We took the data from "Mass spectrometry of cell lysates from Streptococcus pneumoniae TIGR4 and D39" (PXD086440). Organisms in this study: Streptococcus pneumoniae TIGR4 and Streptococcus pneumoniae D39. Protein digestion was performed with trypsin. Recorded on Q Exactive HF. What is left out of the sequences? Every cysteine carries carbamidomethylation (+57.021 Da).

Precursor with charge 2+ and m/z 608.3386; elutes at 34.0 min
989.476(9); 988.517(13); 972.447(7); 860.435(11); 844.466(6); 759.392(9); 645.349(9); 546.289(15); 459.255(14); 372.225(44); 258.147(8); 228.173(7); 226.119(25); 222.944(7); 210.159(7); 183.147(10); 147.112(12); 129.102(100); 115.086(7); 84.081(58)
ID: KVQTNVSSPQK (confidence 0.99)
Modifications: none
Explained intensity: 90%
Taxon: Streptococcus pneumoniae
Interpreted peaks:
* 147.11 = y1
* 372.23 = y3
* 459.26 = y4
* 546.29 = y5
* 645.35 = y6
* 759.39 = y7
* 860.44 = y8
* 988.52 = y9
* 228.17 = b2
* 844.47 = b8
* 129.10 = y1-H2O
* 258.15 = y2-NH3
* 210.16 = b2-H2O
* 226.12 = internal PQ
* 84.08 = imm(K-NH3)